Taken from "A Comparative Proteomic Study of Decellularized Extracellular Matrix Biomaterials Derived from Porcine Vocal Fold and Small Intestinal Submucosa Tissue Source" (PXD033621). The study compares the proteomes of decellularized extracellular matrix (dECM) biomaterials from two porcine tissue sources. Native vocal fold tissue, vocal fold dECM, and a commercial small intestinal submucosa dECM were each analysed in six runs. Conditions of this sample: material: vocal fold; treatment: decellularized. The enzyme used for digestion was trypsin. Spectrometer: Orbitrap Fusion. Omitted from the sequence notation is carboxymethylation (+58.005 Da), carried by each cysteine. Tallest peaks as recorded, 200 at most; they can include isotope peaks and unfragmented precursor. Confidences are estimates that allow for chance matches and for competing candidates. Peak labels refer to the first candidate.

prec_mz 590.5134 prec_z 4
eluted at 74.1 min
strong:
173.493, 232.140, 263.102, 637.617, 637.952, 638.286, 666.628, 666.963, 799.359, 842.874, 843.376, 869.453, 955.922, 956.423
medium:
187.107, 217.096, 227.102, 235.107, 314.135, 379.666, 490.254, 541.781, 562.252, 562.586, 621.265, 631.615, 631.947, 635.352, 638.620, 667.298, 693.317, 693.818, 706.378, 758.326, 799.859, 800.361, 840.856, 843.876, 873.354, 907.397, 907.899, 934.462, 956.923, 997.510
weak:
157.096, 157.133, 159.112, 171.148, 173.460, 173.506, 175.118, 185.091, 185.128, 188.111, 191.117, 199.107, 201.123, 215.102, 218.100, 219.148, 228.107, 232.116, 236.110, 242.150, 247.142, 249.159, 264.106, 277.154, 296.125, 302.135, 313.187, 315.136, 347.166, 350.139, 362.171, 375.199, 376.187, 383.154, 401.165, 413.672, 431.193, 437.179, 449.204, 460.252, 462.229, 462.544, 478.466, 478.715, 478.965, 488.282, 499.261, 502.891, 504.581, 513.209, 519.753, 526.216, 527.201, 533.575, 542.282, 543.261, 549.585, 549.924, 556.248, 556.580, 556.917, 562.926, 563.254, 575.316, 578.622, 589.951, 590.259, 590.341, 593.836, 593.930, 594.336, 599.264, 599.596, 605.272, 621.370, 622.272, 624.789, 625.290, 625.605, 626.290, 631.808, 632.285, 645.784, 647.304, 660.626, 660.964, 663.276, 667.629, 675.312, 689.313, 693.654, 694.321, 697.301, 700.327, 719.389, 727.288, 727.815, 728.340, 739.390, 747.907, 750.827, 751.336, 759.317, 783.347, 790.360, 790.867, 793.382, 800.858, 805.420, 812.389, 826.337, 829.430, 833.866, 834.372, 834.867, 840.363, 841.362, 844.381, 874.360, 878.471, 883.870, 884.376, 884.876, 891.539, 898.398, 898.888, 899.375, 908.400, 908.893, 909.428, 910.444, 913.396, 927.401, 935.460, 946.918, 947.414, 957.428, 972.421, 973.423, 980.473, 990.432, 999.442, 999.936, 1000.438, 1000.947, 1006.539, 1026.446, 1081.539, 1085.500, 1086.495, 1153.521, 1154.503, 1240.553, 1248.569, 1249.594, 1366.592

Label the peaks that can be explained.
y_1 175.118
y_2 232.140
y_3 347.166
y_4 460.252
y_5 621.265
y_6 758.326
y_6++ 379.666
y_7 873.354
y_7++ 437.179
y_8 972.421
y_9 1085.500
y_9++ 543.261
y_10 1248.569
y_10++ 624.789
y_11++ 693.317
y_11+++ 462.544
y_12++ 750.827
y_13++ 799.359
y_14++ 842.874
y_14+++ 562.252
y_15++ 907.397
y_15+++ 605.272
y_16++ 955.922
y_16+++ 637.617
y_17++ 999.442
y_17+++ 666.628
b_2 263.102
b_3 362.171
b_4 449.204
y_5-H2O++ 302.135
y_13-H2O++ 790.360
y_14-H2O++ 833.866
y_15-H2O++ 898.398
y_15-NH3++ 898.888
y_16-H2O++ 946.918
y_17-H2O++ 990.432
b_4-H2O 431.193
a_2 235.107
internal SP-CO 157.096
internal VS-CO 159.112
internal SP 185.091
internal VS 187.107
internal PE-CO 199.107
internal DV 215.102
internal PE 227.102
internal YL-CO 249.159
internal YL 277.154
internal SPE-H2O 296.125
internal SPE 314.135
internal SPES 401.165
internal PDHY 513.209
internal PESPD 526.216
internal PDHYL 626.290
internal PESPDH 663.276
internal VS M+1 188.111
internal PE M+1 228.107
a_2 M+1 236.110
b_2 M+1 264.106
internal SPE M+1 315.136
y_14+++ M+1 562.586
y_14+++ M+2 562.926
y_5 M+1 622.272
y_10++ M+1 625.290
y_16+++ M+1 637.952
y_16+++ M+2 638.286
y_16+++ M+3 638.620
y_17+++ M+1 666.963
y_17+++ M+2 667.298
y_17+++ M+3 667.629
y_11++ M+1 693.818
y_11++ M+2 694.321
y_13-H2O++ M+1 790.867
y_13++ M+1 799.859
y_13++ M+2 800.361
y_13++ M+3 800.858
y_14-H2O++ M+1 834.372
y_14-H2O++ M+2 834.867
y_14++ M+1 843.376
y_14++ M+2 843.876
y_14++ M+3 844.381
y_7 M+1 874.360
y_15++ M+1 907.899
y_15++ M+2 908.400
y_16-H2O++ M+1 947.414
y_16++ M+1 956.423
y_16++ M+2 956.923
y_16++ M+3 957.428
y_8 M+1 973.423
y_17++ M+1 999.936
y_17++ M+2 1000.438
y_17++ M+3 1000.947
y_9 M+1 1086.495

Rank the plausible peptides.
FDVSPESPDHYLVDHCIDGR
Reliability: high
Other candidates: none

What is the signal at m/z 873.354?
The ion y_7 accounts for m/z 873.354: the last 7 residues (DHCIDGR), charge 1+.

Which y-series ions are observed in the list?
y1, y2, y3, y4, y5, y6, y7, y8, y9, y10, y11, y12, y13, y14, y15, y16 and y17.